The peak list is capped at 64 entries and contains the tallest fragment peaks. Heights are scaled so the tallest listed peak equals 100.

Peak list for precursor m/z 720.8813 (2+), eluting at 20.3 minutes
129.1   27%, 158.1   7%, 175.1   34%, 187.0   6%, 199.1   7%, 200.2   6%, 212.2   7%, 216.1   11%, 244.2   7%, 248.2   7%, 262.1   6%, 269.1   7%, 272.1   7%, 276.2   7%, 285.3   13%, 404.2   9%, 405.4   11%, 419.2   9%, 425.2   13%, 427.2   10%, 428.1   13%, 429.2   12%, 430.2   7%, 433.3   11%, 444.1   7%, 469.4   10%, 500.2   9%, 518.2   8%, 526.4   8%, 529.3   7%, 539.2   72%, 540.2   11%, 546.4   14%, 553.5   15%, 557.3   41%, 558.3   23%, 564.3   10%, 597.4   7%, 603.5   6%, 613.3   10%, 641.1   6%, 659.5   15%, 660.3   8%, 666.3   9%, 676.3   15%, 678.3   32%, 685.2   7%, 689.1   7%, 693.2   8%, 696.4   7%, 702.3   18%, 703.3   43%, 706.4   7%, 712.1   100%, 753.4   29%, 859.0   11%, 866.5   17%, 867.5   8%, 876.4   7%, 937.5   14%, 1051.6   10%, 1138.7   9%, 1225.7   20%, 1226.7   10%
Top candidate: QSSSNALSIKYSR
Certainty: 99%
Alternatives: none found
Modifications: none
Calculated mass: 1439.7369 Da
Error: +7.8 ppm
Bond coverage: 10 of 12
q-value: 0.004
Peptide ends: one end was not made by the enzyme
Residues the ladder does not order: Q1-S2, I9-K10
Annotated peaks: 158.1 y1-NH3, 175.1 y1, 199.1 b2-NH3, 216.1 b2, 244.2 y2-H2O, 262.1 y2, 425.2 y3, 469.4 y8++, 526.4 y9++, 557.3 b6-H2O, 613.3 y11++, 666.3 y5, 712.1 parent-H2O++, 753.4 y6, 866.5 y7, 867.5 y7 M+1, 937.5 y8, 1051.6 y9, 1138.7 y10, 1225.7 y11, 1226.7 y11 M+1

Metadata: In terms of species, the sample is from Sus scrofa domesticus. The study asks which proteins in seminal plasma extracellular vesicles relate to sperm motility in boars. Eight Duroc boars were split into high and low sperm motility groups (four each), and vesicle proteomes were compared by label-free LC-MS/MS alongside whole-transcriptome sequencing. The sample: strain: Duroc; material: seminal plasma extracellular vesicles; method: nano-LC C18, Orbitrap Fusion Lumos, positive mode, data-dependent acquisition. Digestion was done with trypsin. How were the ions fragmented? By HCD. Low-resolution MS/MS; allow 0.5 m/z on fragment masses.